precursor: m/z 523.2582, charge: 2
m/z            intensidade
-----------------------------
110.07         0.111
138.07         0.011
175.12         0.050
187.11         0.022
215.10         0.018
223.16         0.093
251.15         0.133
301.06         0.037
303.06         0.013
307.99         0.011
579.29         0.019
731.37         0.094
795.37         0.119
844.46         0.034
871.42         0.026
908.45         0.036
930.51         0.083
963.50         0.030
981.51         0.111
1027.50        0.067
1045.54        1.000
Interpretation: HLTDGM(ox)TVR
ID confidence: high
Modifications: oxidation on M6; Precursor error: -0.4 ppm; Matched intensity: 32%; Bond coverage: 4 of 8; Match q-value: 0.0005; Protein match: Beta-lactamase (blaTEM-1, Q4AE67); Taxon: Escherichia coli; Stretches of unproven order: T3-D4, G5-V8
Annotation: 110.07: Imm-H; 175.12: y1; 223.16: a2; 251.15: b2; 579.29: y5; 731.37: y7-CH4SO; 795.37: y7; 844.46: y8-CH4SO; 908.45: y8

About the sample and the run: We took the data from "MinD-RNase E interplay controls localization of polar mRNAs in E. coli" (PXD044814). Taxon: Escherichia coli. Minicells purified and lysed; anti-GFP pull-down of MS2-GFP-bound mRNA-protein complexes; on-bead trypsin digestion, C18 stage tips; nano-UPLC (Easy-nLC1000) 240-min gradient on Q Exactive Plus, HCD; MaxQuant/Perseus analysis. The sample: strain: chi1488 (minicell-producing); material: minicells (cell poles); extract: anti-GFP pull-down of MS2-GFP-bound RNA, on-bead tryptic digest. Proteins were cut into peptides with trypsin. The peptides were measured on Q Exactive Plus. Charge deconvolution was applied to those fragments whose charge was readable.